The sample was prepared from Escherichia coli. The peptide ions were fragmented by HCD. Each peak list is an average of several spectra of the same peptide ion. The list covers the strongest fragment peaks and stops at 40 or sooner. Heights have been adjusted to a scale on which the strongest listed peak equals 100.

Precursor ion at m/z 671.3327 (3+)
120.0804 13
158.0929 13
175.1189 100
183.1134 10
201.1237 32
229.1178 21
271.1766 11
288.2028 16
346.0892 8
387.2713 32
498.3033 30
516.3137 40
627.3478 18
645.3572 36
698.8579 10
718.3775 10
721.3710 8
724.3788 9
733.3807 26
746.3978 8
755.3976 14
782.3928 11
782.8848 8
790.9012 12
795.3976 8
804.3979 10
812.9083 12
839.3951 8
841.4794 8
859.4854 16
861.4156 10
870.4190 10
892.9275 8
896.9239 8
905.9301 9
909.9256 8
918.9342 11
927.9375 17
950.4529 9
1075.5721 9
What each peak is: 175.1189 (y1), 516.3137 (y4), 645.3572 (y5), 387.2713 (y3), 201.1237 (a2), 498.3033 (y4-H2O), 229.1178 (b2), 627.3478 (y5-H2O), 859.4854 (y7), 288.2028 (y2), 158.0929 (y1-NH3), 271.1766 (y2-NH3), 1075.5721 (y9), 841.4794 (y7-H2O)
Call: IDDDLTLLSETLEEVLR with a potassium ion in place of a proton (+37.956 Da) (unlocalised)
Assignment confidence: near certain, 99%
Source protein: Protein ElaB (elaB, P0AEH5); Position in protein: 10-26; Taxon: Escherichia coli